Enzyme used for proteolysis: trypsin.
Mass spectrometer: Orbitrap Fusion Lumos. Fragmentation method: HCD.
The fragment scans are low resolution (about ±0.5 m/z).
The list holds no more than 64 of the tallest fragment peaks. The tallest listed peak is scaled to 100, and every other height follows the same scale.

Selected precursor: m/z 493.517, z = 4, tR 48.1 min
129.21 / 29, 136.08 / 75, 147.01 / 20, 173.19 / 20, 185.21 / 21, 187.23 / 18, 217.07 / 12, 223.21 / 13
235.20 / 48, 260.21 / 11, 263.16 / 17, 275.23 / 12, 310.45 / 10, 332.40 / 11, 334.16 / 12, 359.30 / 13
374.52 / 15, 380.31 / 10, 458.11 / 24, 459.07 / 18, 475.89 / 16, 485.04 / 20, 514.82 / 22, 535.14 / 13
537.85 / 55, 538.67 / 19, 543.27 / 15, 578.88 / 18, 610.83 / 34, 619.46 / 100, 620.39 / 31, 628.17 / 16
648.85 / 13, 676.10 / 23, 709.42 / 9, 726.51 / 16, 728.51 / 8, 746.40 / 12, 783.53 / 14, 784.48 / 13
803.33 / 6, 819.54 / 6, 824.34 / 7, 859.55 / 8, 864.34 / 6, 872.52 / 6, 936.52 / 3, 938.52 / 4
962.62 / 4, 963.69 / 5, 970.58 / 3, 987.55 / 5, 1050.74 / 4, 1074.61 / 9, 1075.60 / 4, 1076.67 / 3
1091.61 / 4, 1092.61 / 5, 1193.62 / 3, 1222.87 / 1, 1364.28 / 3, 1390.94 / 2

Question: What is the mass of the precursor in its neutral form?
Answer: In daltons, 1970.039, from (m/z − 1.00728) × 4.

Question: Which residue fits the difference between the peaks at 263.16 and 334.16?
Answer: Observed 71.00, residue mass 71.04, matched to alanine (A).

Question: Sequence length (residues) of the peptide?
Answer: Length: 17 residues.

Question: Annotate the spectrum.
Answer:
147.01: y1 +K
275.23: y2 +K
374.52: y3 +V
746.40: y6 +KED
859.55: y7 +I
987.55: y8 +Q
1074.61: y9 +S
537.85: y9++
619.46: y10++ +Y
676.10: y11++ +L
726.51: y12++ +T
819.54: y14++ +AD
263.16: b2 +YV
334.16: b3 +A
129.21: y1-H2O
728.51: y6-H2O
970.58: y8-NH3
235.20: a2
610.83: y10-H2O++ or y10-NH3++
136.08: imm Y
1075.60: y9 M+1

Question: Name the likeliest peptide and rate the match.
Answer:
  YVAADTLYSQIKEDVKK - firm, 99%

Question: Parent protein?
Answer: Dystonin (Dst, Q91ZU6), residues 5841 to 5857.

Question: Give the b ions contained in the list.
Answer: b2 and b3.

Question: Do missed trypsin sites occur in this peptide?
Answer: 2: after K12 and K16.

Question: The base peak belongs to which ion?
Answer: mz=619.46; ion=y10++; description=the last 10 residues (YSQIKEDVKK), charge 2+